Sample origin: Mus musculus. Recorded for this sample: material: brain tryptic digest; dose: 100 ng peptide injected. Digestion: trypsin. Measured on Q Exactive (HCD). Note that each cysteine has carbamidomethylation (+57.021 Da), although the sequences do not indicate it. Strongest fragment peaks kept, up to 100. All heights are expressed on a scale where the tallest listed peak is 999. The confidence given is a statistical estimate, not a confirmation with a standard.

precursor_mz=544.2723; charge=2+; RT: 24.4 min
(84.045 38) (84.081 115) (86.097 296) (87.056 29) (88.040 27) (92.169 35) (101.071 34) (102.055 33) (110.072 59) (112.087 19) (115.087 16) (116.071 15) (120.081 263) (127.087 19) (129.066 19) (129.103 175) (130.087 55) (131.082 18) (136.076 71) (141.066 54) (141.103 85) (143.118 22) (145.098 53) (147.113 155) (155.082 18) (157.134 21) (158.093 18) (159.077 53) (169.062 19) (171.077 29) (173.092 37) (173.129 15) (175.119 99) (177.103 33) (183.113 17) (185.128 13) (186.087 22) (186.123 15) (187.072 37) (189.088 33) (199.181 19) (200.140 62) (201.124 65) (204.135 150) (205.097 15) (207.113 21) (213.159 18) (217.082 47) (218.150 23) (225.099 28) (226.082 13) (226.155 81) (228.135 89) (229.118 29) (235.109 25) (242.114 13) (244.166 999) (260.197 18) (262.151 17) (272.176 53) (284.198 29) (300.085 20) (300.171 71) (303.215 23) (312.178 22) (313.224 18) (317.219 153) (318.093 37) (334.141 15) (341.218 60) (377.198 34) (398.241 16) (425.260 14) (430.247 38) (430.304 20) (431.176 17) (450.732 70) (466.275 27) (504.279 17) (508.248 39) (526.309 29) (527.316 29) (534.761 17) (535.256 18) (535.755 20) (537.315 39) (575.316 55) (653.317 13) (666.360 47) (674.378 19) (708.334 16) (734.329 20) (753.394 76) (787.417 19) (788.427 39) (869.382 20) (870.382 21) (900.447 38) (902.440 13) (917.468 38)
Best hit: ADFSEAYKR with an M+1 precursor
How sure: probable
Lower-ranked matches: ANDNFTIHR, outside chance
Modified residues: none
Molecular formula: C48H71N13O16
Monoisotopic mass: 1085.5142 Da
Cleavages seen: 8 of 8
Observed mass: 1086.530 Da (M+1 peak)
Residues whose order the peaks leave open: none
Peak assignments, assuming the first: y1 at 175.119 | y2 at 303.215 | y3 at 466.275 | y4 at 537.315 | y5 at 666.360 | y6 at 753.394 | y6++ at 377.198 | y7++ at 450.732 | y8++ at 508.248 | b2 at 187.072 | b3 at 334.141 | y1-NH3 at 158.093 | b2-H2O at 169.062 | a2 at 159.077 | parent-H2O++ at 534.761 | parent-NH3++ at 535.256 | imm. E-H2O at 84.045 | imm. K-NH3 at 84.081 | imm. D at 88.040 | imm. E at 102.055 | imm. R-NH3 at 112.087 | imm. F at 120.081 | imm. Y at 136.076 | parent-NH3++ isotope at 535.755